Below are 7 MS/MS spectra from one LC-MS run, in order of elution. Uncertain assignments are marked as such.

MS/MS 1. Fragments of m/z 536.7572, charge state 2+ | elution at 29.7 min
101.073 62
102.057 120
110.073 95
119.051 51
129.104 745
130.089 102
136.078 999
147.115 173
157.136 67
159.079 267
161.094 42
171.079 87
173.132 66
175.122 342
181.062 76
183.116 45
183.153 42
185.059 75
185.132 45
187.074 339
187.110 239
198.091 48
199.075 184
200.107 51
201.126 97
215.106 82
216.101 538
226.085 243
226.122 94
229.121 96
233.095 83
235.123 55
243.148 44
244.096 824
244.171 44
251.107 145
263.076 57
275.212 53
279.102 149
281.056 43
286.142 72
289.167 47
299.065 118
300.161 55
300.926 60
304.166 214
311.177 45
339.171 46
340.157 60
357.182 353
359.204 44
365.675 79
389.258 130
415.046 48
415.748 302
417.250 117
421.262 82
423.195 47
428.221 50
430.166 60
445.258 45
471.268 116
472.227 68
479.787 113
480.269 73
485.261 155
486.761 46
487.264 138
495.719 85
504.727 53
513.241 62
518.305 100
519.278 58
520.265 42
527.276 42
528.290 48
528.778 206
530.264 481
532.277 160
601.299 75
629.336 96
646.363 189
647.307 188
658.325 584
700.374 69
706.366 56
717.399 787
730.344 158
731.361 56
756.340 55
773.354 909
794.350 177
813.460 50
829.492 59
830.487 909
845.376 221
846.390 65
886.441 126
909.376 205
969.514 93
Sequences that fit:
1. DAIDGAPEER	99%
Chemical formula: C43H69N13O19
Matched intensity: 30%
Protein match: Elongation factor Tu (tuf, A0A1D2KGU1)
Organism: Brochothrix thermosphacta
Measured neutral mass: 1071.500 Da
Ion assignments:
| m/z | ion |
|---|---|
| 175.12 | y1 |
| 304.17 | y2 |
| 530.26 | y4 |
| 601.30 | y5 |
| 658.33 | y6 |
| 773.35 | y7 |
| 886.44 | y8 |
| 187.07 | b2 |
| 300.16 | b3 |
| 513.24 | y4-NH3 |
| 159.08 | a2 |
| 226.12 | int. GAP |
| 244.10 | int. DGA |
| 286.14 | int. IDG |
| 357.18 | int. AIDG |
| 102.06 | imm(E) |

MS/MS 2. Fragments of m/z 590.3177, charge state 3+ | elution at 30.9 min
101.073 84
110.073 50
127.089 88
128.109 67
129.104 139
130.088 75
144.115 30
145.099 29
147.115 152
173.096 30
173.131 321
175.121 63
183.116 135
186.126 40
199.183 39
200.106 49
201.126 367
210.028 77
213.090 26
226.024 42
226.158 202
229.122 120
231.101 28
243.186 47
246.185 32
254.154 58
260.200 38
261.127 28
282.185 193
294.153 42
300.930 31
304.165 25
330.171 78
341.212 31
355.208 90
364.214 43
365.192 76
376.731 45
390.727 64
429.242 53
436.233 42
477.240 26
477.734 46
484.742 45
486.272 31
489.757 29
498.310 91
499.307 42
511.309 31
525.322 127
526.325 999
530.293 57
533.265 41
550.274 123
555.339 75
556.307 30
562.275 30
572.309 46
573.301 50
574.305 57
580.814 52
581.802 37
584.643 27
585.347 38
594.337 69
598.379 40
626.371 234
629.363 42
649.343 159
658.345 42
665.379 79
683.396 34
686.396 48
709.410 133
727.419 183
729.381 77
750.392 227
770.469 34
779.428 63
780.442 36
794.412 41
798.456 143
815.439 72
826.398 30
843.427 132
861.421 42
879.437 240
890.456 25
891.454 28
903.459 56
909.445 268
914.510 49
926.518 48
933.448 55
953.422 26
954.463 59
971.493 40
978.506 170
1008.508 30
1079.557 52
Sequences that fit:
1. RIIDGATAQNAM[Oxidation]NHIK	98%
Chemical formula: C73H125N25O24S
Matched intensity: 29%
Measured neutral mass: 1767.931 Da
Ion assignments:
| m/z | ion |
|---|---|
| 147.12 | y1 |
| 260.20 | y2 |
| 511.31 | y4 |
| 658.35 | y5 |
| 729.38 | y6 |
| 365.19 | y6^2 |
| 843.43 | y7 |
| 971.49 | y8 |
| 498.31 | b4 |
| 626.37 | b6 |
| 727.42 | b7 |
| 364.21 | b7^2 |
| 798.46 | b8 |
| 926.52 | b9 |
| 556.31 | b11^2 |
| 129.10 | y1-H2O |
| 130.09 | y1-NH3 |
| 665.38 | y6-CH4SO |
| 779.43 | y7-CH4SO |
| 826.40 | y7-NH3 |
| 954.46 | y8-NH3 |
| 477.73 | y8-NH3^2 |
| 127.09 | b2-NH3^2 |
| 709.41 | b7-H2O |
| 355.21 | b7-H2O^2 |
| 780.44 | b8-H2O |
| 390.73 | b8-H2O^2 |
| 598.38 | a6 |
| 584.64 | prec-NH3^3 |
| 101.07 | imm(Q) |
| 110.07 | imm(H) |

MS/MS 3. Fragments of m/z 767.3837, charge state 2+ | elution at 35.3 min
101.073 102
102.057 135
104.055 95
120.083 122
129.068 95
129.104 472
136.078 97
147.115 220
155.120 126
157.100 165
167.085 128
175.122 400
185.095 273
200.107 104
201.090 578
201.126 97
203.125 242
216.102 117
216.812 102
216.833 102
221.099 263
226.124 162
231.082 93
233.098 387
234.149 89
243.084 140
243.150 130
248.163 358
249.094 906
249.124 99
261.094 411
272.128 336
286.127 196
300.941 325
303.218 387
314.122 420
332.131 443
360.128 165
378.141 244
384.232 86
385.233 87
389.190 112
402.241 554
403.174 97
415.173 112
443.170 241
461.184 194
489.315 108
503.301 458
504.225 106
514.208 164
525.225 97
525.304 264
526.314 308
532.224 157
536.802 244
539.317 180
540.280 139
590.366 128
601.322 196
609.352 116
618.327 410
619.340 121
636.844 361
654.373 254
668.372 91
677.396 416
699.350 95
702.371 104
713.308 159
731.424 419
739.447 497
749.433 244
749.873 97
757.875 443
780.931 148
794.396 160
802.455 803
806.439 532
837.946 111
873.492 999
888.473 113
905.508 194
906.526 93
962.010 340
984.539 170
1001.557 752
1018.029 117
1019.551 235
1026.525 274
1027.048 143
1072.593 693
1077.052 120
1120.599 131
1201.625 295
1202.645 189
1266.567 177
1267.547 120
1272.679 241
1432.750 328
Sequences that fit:
1. EMAEAQAALDAEKR at M+1	99%
Chemical formula: C62H105N19O24S
Matched intensity: 44%
Measured neutral mass: 1532.753 Da (M+1 peak)
Ion assignments:
| m/z | ion |
|---|---|
| 175.12 | y1 |
| 303.22 | y2 |
| 503.30 | y4 |
| 618.33 | y5 |
| 731.42 | y6 |
| 802.46 | y7 |
| 873.49 | y8 |
| 1001.56 | y9 |
| 1072.59 | y10 |
| 536.80 | y10^2 |
| 1201.63 | y11 |
| 601.32 | y11^2 |
| 1272.68 | y12 |
| 636.84 | y12^2 |
| 702.37 | y13^2 |
| 261.09 | b2 |
| 332.13 | b3 |
| 461.18 | b4 |
| 532.22 | b5 |
| 984.54 | y9-NH3 |
| 243.08 | b2-H2O |
| 314.12 | b3-H2O |
| 443.17 | b4-H2O |
| 514.21 | b5-H2O |
| 713.31 | b7-H2O |
| 102.06 | a1 |
| 233.10 | a2 |
| 757.88 | prec-H2O^2 |
| 272.13 | int. AEA |
| 384.23 | int. QAAL |
| 101.07 | imm(Q) |
| 104.06 | imm(M) |

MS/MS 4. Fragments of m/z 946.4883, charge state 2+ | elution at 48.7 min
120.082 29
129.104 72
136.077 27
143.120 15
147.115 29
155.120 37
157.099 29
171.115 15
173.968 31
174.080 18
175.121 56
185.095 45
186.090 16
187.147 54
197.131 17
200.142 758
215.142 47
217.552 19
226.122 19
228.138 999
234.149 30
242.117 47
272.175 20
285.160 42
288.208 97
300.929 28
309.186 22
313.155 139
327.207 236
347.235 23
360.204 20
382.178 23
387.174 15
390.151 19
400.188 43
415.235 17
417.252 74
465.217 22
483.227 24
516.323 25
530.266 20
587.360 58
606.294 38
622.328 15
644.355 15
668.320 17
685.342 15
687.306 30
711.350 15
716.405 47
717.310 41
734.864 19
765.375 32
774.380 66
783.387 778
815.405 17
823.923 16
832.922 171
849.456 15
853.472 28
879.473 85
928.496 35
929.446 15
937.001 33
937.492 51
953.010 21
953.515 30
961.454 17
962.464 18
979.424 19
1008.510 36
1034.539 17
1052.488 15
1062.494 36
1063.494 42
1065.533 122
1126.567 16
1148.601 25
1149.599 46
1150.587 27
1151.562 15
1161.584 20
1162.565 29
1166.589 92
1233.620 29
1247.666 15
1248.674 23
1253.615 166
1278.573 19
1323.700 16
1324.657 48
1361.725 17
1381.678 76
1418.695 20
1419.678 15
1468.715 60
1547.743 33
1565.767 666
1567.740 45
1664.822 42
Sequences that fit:
1. [Carbamidomethyl]-GIVPSGASTGEYEAVELR	70%
Measured neutral mass: 1890.962 Da
Ion assignments:
| m/z | ion |
|---|---|
| 175.12 | y1 |
| 288.21 | y2 |
| 417.25 | y3 |
| 516.32 | y4 |
| 587.36 | y5 |
| 716.41 | y6 |
| 879.47 | y7 |
| 1008.51 | y8 |
| 1065.53 | y9 |
| 1166.59 | y10 |
| 1253.62 | y11 |
| 1324.66 | y12 |
| 1381.68 | y13 |
| 1468.72 | y14 |
| 734.86 | y14^2 |
| 1565.77 | y15 |
| 783.39 | y15^2 |
| 1664.82 | y16 |
| 832.92 | y16^2 |
| 228.14 | b2 |
| 327.21 | b3 |
| 1547.74 | y15-H2O |
| 774.38 | y15-H2O^2 |
| 823.92 | y16-H2O^2 |
| 200.14 | a2 |
| 937.49 | prec-H2O^2 |
| 143.12 | int. AV-CO |
| 157.10 | int. PS-CO |
| 171.12 | int. AV |
| 185.10 | int. PS |
| 197.13 | int. VP |
| 242.12 | int. PSG |
| 313.16 | int. PSGA |
| 400.19 | int. PSGAS |
| 136.08 | imm(Y) |

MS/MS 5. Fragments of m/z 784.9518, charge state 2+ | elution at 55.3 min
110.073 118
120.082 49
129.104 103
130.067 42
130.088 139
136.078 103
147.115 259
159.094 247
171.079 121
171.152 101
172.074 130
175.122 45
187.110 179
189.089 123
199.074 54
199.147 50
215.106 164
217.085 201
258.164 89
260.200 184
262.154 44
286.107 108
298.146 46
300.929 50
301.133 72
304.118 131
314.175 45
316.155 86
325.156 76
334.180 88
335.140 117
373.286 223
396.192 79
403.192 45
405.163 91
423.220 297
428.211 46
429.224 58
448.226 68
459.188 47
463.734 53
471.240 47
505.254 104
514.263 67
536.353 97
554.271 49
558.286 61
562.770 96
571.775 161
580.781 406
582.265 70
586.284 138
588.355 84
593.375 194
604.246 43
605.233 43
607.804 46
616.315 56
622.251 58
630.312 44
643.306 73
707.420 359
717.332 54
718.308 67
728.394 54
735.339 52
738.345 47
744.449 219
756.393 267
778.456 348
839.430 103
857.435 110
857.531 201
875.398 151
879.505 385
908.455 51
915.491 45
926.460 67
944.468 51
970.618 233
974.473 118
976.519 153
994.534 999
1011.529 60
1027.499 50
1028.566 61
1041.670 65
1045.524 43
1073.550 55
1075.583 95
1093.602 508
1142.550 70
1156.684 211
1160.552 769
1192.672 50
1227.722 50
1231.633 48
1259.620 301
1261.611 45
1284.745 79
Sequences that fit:
1. GNLGAN[Deamidated]AILGVSIAAAR	90%
Chemical formula: C67H117N21O22
Matched intensity: 11%
Protein match: Enolase (eno, A0A1D2K5L8)
Organism: Brochothrix thermosphacta
Measured neutral mass: 1567.889 Da
Ion assignments:
| m/z | ion |
|---|---|
| 175.12 | y1 |
| 588.36 | y6 |
| 744.45 | y8 |
| 857.53 | y9 |
| 970.62 | y10 |
| 1156.68 | y12 |
| 1227.72 | y13 |
| 1284.75 | y14 |
| 172.07 | b2 |
| 325.16 | b4-NH3 |
| 396.19 | b5-NH3 |
| 582.27 | b7-NH3 |

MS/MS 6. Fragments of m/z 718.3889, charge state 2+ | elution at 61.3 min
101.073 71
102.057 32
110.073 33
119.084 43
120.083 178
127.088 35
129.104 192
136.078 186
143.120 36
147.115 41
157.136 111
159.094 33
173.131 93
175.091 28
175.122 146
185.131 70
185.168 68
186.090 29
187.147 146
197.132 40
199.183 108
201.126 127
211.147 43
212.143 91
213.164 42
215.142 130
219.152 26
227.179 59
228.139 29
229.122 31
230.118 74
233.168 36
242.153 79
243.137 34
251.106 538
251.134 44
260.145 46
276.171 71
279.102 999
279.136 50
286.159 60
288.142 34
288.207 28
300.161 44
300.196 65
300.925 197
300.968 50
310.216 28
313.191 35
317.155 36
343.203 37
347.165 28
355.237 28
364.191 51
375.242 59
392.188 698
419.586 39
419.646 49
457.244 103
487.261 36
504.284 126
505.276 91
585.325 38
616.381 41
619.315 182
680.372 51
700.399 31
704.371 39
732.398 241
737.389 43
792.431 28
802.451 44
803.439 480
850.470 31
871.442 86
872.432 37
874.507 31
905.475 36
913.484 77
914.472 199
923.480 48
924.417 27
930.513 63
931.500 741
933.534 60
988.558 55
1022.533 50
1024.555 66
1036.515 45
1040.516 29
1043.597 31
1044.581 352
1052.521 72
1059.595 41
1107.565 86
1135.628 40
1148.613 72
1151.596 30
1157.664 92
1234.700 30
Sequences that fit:
1. DYLIQALN[Deamidated]EVTR	99%
Chemical formula: C63H102N16O22
Matched intensity: 64%
Measured neutral mass: 1434.763 Da
Ion assignments:
| m/z | ion |
|---|---|
| 175.12 | y1 |
| 276.17 | y2 |
| 375.24 | y3 |
| 504.28 | y4 |
| 619.32 | y5 |
| 732.40 | y6 |
| 803.44 | y7 |
| 931.50 | y8 |
| 1044.58 | y9 |
| 1157.66 | y10 |
| 279.10 | b2 |
| 392.19 | b3 |
| 505.28 | b4 |
| 704.37 | b6 |
| 913.48 | y8-H2O |
| 457.24 | y8-H2O^2 |
| 487.26 | b4-H2O |
| 914.47 | b8-H2O |
| 251.11 | a2 |
| 364.19 | a3 |
| 157.14 | int. AL-CO |
| 173.13 | int. VT-CO |
| 185.13 | int. AL |
| 199.18 | int. LI-CO |
| 201.13 | int. VT |
| 227.18 | int. LI |
| 229.12 | int. LN[Deamidated] |
| 242.15 | int. IQ |
| 300.16 | int. ALN[Deamidated] |
| 313.19 | int. IQA |
| 355.24 | int. LIQ |
| 101.07 | imm(Q) |
| 102.06 | imm(E) |
| 136.08 | imm(Y) |

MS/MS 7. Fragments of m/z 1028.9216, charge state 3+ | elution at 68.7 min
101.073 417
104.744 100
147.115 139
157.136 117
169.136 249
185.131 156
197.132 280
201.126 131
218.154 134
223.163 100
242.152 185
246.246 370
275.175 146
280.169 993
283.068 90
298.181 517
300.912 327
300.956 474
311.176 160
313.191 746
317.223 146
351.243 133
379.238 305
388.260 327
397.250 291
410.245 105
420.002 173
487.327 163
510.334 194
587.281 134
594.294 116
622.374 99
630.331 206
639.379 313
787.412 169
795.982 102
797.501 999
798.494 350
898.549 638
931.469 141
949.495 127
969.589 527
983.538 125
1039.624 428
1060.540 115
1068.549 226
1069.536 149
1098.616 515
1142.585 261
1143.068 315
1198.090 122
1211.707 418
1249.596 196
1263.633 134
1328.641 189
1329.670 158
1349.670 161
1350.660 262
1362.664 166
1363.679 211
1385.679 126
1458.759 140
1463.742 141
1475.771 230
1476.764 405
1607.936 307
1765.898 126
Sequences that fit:
1. VGMTQIFTANGELIPVTVIEATPNVVLQK at M+2	98%
Chemical formula: C139H232N34O42S
Matched intensity: 56%
Protein match: Large ribosomal subunit protein uL3 (rplC, A0A1D2JVA2)
Organism: Brochothrix thermosphacta
Measured neutral mass: 3083.743 Da (M+2 peak)
Ion assignments:
| m/z | ion |
|---|---|
| 147.12 | y1 |
| 275.18 | y2 |
| 388.26 | y3 |
| 487.33 | y4 |
| 797.50 | y7 |
| 898.55 | y8 |
| 969.59 | y9 |
| 1098.62 | y10 |
| 1211.71 | y11 |
| 1607.94 | y15 |
| 630.33 | b6 |
| 949.50 | b9 |
| 1249.60 | b12 |
| 1362.66 | b13 |
| 1475.77 | b14 |
| 795.98 | y15-NH3^2 |
| 931.47 | b9-H2O |
| 1458.76 | b14-NH3 |
| 280.17 | int. PVT-H2O |
| 298.18 | int. PVT |
| 311.18 | int. PNV |
| 313.19 | int. NVV |
| 397.25 | int. PVTV |
| 410.25 | int. PNVV |
| 510.33 | int. PVTVI |
| 639.38 | int. PVTVIE |
| 101.07 | imm(Q) |
| 1476.76 | b14 iso1 |

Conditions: Experimental condition: material: bacterial cells; medium: meat simulation medium; time: exponential growth phase. Digest: trypsin. Spectra were acquired by HCD fragmentation; the instrument was Q Exactive HF-X.